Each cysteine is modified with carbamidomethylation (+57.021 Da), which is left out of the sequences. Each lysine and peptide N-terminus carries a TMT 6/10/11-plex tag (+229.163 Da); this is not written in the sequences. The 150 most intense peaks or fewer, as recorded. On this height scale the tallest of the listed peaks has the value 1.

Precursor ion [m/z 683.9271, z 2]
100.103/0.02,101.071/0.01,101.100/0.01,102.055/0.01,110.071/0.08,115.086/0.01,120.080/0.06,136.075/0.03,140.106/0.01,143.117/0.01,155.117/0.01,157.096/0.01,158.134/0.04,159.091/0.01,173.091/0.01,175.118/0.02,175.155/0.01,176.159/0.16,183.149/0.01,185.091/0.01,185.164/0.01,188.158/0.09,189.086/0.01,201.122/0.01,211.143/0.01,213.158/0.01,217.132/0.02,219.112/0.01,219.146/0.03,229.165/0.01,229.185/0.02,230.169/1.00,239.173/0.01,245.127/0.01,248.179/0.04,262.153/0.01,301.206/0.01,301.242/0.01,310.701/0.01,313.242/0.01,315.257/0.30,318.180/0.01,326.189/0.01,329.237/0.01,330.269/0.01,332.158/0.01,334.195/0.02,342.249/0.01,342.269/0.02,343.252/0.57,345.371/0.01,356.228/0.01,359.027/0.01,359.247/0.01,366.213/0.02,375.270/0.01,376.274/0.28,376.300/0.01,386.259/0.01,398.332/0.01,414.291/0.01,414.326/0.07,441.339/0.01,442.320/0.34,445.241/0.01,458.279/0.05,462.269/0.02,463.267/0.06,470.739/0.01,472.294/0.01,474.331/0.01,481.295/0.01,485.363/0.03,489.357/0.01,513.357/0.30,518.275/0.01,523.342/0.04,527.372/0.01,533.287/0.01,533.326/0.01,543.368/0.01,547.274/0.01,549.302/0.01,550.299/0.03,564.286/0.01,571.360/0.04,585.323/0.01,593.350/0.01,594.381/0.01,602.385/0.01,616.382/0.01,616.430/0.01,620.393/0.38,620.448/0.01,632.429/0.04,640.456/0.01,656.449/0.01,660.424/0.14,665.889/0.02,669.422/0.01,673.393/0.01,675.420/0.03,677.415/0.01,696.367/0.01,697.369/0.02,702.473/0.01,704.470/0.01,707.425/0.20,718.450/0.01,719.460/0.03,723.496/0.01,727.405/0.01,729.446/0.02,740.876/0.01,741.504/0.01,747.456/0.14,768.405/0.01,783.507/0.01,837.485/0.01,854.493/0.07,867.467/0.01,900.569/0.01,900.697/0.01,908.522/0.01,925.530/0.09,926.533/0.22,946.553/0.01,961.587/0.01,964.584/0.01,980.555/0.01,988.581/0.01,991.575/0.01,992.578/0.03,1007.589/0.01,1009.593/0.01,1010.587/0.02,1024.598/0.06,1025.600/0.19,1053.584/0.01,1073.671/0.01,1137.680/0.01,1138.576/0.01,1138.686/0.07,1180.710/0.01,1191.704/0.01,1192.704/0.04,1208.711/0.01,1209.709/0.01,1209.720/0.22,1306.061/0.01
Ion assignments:
ion	m/z
y1	376.274
y2	523.342
y3	620.393
y4	707.425
y5	854.493
y6	925.530
y6 2+	463.267
y7	1024.598
b1	343.252
b2	442.320
b3	513.357
b4	660.424
b5	747.456
b7	991.575
y1-NH3	359.247
y3-H2O	602.385
b5-H2O	729.446
a1	315.257
a2	414.326
a3	485.363
a4	632.429
a5	719.460
SP-CO internal	157.096
SP internal	185.091
PF-CO internal	217.132
AF internal	219.112
PF internal	245.127
VAF internal	318.180
FSP internal	332.158
F immonium	120.080
cleaved tag	230.169
Top candidate: LVAFSPFK
Posterior probability: 99%
Mods: only the fixed ones; Precursor error: -2.2 ppm; Explained intensity: 66%; Bond coverage: 7 of 7; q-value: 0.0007; Protein match: Nucleolar protein 56 (NEMVEDRAFT_v1g170437, A7SGM6); Observed mass: 1365.840 Da

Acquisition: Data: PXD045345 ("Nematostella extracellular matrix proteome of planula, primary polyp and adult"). Sample from Nematostella vectensis. Sample details: material: decellularized mesoglea (extracellular matrix). Enzyme: trypsin. The data come from Q Exactive.